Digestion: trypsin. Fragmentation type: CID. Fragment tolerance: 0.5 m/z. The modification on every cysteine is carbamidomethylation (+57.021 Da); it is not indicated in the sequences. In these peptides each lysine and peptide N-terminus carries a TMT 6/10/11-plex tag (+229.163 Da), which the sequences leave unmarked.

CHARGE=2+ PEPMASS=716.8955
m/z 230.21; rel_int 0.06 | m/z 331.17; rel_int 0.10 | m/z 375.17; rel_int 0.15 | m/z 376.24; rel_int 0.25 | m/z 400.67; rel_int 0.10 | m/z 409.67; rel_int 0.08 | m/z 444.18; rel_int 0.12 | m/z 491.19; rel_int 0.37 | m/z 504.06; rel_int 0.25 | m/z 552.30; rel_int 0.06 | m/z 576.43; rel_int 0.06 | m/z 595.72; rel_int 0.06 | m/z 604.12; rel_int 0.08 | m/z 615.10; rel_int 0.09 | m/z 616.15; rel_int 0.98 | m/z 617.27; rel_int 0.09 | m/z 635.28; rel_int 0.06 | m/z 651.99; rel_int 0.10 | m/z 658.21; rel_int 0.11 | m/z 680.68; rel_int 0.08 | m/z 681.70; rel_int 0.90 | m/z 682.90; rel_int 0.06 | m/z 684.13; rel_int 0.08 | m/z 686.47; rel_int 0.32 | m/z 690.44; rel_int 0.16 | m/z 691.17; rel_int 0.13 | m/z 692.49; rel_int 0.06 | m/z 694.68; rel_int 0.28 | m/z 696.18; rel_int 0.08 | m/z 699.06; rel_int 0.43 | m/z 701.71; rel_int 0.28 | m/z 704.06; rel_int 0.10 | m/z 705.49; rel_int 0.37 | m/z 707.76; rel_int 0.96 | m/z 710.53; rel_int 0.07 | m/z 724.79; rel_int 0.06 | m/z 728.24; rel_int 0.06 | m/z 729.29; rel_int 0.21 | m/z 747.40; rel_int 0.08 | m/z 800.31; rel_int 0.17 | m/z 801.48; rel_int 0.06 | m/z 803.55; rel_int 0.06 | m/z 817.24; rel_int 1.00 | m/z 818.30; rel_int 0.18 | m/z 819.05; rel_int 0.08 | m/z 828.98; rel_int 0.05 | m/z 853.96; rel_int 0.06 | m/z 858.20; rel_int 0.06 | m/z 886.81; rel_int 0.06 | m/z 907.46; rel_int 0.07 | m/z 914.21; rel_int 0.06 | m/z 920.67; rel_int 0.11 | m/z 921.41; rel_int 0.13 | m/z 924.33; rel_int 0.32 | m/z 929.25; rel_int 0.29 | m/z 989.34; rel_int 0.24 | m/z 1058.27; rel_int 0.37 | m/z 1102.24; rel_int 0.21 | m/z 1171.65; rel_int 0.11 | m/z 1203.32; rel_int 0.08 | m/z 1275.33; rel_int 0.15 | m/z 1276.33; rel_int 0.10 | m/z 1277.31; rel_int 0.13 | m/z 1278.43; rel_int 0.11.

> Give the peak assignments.
817.24 is y7 | 616.15 is b4 | 707.76 is parent-H2O²⁺ | 1058.27 is b8 | 929.25 is b7 | 504.06 is y4 | 989.34 is y9 | 729.29 is b5 | 818.30 is y7 isotope | 800.31 is b6 | 375.17 is y3 | 444.18 is b2 | 331.17 is b1 | 704.06 is y6 | 617.27 is b4 isotope | 615.10 is y5-H2O | 801.48 is b6 isotope | 914.21 is y8-H2O

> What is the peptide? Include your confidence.
TLGDLAEELSR
Confidence: secure
Other contenders: none close

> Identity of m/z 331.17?
Identity of m/z 331.17: b1 - the first residue (T), charge 1+.